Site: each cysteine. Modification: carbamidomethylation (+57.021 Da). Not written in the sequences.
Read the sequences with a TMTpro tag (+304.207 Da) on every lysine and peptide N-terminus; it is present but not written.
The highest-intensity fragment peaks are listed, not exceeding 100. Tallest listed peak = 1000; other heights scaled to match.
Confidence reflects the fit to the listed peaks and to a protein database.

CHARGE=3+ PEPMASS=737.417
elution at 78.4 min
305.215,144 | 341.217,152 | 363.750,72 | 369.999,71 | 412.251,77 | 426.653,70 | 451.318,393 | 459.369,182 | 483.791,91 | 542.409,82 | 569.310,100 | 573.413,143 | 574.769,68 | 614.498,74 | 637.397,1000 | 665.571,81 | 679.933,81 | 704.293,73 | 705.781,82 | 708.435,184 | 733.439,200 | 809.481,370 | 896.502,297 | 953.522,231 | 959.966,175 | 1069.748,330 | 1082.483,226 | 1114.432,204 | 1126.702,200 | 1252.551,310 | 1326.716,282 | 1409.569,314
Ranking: {"ILSDYGTTFVTAWK": 0.99}
Modified residues: only the fixed ones | Matched intensity: 44% | Bond coverage: 7 of 13 | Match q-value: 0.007 | Protein: Late secretory pathway protein AVL9 homolog (AVL9, Q8NBF6) | Protein positions: 528-541 | Species: Homo sapiens | Observed mass: 2209.229 Da | Order not shown by the fragments: I1-D4, T7-V10
Ions assigned: y(1) at 451.318, y(2) at 637.397, y(3) at 708.435, y(4) at 809.481, b(4) at 733.439, b(5) at 896.502, b(6) at 953.522, intact tag at 305.215

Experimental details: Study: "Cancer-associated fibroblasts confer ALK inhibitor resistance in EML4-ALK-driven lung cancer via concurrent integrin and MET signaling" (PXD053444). Species: Homo sapiens. The sample: run type: fraction series; extract: whole proteome (no phospho-enrichment); tmt channels: vehicle (DMSO) or ALK inhibitor (AL1), monoculture or coculture with fibroblasts, 4 replicates each; fraction: 04. Enzyme used for proteolysis: trypsin. Spectra from Q Exactive.